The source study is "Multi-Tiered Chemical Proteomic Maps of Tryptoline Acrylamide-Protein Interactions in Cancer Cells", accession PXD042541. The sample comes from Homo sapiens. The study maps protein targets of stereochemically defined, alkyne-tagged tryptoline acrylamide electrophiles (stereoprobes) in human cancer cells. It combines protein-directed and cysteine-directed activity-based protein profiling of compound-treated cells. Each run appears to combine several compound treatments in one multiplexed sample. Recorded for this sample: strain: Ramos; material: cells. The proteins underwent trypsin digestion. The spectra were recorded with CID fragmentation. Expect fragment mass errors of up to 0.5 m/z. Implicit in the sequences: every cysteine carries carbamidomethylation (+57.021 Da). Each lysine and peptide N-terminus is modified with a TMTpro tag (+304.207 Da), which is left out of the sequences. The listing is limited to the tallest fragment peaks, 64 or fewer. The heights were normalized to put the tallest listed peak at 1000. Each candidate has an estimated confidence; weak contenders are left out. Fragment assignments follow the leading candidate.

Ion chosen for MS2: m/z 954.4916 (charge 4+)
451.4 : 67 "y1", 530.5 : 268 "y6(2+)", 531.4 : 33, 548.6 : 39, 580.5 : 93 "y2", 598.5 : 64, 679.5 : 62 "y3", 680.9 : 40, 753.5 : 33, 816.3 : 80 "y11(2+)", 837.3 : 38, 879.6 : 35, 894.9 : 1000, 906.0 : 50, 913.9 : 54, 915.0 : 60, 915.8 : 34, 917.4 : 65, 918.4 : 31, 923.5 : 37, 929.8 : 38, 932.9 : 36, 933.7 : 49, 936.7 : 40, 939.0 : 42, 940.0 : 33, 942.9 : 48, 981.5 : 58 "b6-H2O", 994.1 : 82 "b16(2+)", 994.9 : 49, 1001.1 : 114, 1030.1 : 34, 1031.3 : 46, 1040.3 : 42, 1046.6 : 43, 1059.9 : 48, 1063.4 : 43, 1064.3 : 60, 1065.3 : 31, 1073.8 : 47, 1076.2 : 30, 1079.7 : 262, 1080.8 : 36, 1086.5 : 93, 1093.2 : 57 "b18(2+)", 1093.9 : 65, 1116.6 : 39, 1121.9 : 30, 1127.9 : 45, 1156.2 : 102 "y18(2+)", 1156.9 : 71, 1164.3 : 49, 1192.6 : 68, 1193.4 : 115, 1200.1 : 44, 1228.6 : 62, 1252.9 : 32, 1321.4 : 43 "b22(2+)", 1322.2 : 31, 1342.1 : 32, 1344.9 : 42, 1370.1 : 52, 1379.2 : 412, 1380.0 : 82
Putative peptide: TSYVDETLFGSPAGTRPTPPDFDPPWVEK (probable, 90%)
Explained intensity: 18%
Backbone bonds with an ion: 8 of 28
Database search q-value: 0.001
Source protein: RBPJ-interacting and tubulin-associated protein 1 (RITA1, Q96K30)
Protein's organism: Homo sapiens
Measured neutral mass: 3813.937 Da
Residues whose order the peaks leave open: T1-S11, P12-R16, P17-T18, P19-F22, P24-W26